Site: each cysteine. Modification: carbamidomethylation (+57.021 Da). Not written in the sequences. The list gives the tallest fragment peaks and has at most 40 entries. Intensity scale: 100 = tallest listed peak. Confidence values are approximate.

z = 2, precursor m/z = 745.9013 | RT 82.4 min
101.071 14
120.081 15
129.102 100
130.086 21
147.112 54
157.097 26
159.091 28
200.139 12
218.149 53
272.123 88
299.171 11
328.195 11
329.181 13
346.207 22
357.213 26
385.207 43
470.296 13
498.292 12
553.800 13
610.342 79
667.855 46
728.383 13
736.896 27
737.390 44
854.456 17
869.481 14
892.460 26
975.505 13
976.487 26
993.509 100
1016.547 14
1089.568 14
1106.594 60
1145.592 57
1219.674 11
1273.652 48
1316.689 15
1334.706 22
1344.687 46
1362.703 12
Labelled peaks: 147.112 (y1 +K); 218.149 (y2 +A); 346.207 (y3 +Q); 892.460 (y7); 993.509 (y8 +T); 1106.594 (y9 +L); 553.800 (y9++); 1219.674 (y10 +L); 610.342 (y10++); 1334.706 (y11 +D); 667.855 (y11++); 157.097 (b2 +GV); 272.123 (b3 +D); 385.207 (b4 +L); 498.292 (b5 +L); 869.481 (b8 +TNR); 1016.547 (b9 +F); 1145.592 (b10 +E); 1273.652 (b11 +Q); 1344.687 (b12 +A); 130.086 (y1-NH3); 200.139 (y2-H2O); 328.195 (y3-H2O); 329.181 (y3-NH3); 975.505 (y8-H2O); 976.487 (y8-NH3); 1089.568 (y9-NH3); 1316.689 (y11-H2O); 129.102 (a2); 357.213 (a4); 470.296 (a5); 736.896 (p-H2O++); 737.390 (p-NH3++); 101.071 (imm(Q)); 120.081 (imm(F))
Proposed peptide: GVDLLTNRFEQAK
Confidence: confident
Also possible: none found
PTMs: none
Chemical formula: C65H107N19O21
Error: -0.6 ppm
Explained intensity: 94%
Precursor neutral mass: 1489.788 Da

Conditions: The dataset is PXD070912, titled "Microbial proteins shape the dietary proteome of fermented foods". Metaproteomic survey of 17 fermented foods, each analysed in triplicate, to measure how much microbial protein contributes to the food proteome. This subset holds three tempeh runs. Digestion of the proteins employed trypsin. Setup: Orbitrap Exploris 480, HCD.